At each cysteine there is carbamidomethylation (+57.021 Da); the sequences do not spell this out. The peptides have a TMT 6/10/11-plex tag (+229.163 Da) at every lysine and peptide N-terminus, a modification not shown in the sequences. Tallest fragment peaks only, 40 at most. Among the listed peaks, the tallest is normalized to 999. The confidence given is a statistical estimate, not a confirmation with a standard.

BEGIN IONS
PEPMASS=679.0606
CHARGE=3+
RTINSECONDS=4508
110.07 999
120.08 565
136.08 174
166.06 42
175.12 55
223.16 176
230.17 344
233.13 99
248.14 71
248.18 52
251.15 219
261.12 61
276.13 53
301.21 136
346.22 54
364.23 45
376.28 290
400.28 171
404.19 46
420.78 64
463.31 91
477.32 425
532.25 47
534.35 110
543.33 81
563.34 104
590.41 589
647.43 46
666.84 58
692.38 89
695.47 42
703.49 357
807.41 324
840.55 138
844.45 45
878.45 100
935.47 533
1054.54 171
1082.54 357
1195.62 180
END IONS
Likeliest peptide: AVYEDAGFIHLLTK (confidence 99%)
Formula: C90[13C]8H153N19[15N]2O25
Monoisotopic mass: 2034.1556 Da
Precursor mass error: +2.2 ppm
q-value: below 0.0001
Observed mass: 2034.160 Da
Ion assignments: y(1) = 376.28, y(2) = 477.32, y(3) = 590.41, y(4) = 703.49, y(5) = 840.55, y(5)(2+) = 420.78, b(1) = 301.21, b(2) = 400.28, b(3) = 563.34, b(4) = 692.38, b(5) = 807.41, b(6) = 878.45, b(7) = 935.47, b(8) = 1082.54, b(9) = 1195.62, b(10)(2+) = 666.84, a(8) = 1054.54, internal IH-CO = 223.16, internal IH = 251.15, internal AGF = 276.13, internal IHL = 364.23, H immonium = 110.07, F immonium = 120.08, Y immonium = 136.08, intact tag = 230.17

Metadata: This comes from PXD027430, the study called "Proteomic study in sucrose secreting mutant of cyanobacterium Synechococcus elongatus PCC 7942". Sample origin: Synechococcus elongatus PCC 7942 = FACHB-805. Experimental condition: strain: PCC 7942. The proteins were cleaved with trypsin. Data acquired on Q Exactive HF.